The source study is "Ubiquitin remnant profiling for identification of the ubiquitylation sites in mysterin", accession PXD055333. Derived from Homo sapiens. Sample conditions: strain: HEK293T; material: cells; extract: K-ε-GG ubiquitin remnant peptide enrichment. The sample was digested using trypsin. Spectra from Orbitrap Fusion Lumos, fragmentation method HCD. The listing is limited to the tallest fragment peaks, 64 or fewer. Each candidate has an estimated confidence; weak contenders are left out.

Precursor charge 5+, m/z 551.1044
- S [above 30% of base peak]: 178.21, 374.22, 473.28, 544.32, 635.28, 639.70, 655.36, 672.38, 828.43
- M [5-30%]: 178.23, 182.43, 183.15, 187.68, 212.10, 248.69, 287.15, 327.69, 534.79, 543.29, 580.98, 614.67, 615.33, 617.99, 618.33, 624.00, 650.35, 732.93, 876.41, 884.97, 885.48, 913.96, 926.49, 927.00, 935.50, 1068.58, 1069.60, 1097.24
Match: HGDLPDIQIK[GG]HSSLITPLQAVAQR [0.90]
Mods: a diglycine remnant of ubiquitin on K10 | Formula: C120H199N37O37 | Calculated mass: 2750.4828 Da | Matched intensity: 47% | Bond coverage: 9 of 23 | Species: Homo sapiens | Order taken from the database: H1-L4, P5-D6, I7-L14, P17-L18, A22-R24
Fragment matches:
mz,ion
212.10,b4++
374.22,y3
473.28,y4
544.32,y5
624.00,b16+++
635.28,b6
655.36,y6-NH3
672.38,y6
828.43,b14++
884.97,b15++
926.49,b16-H2O++
927.00,b16-NH3++
935.50,b16++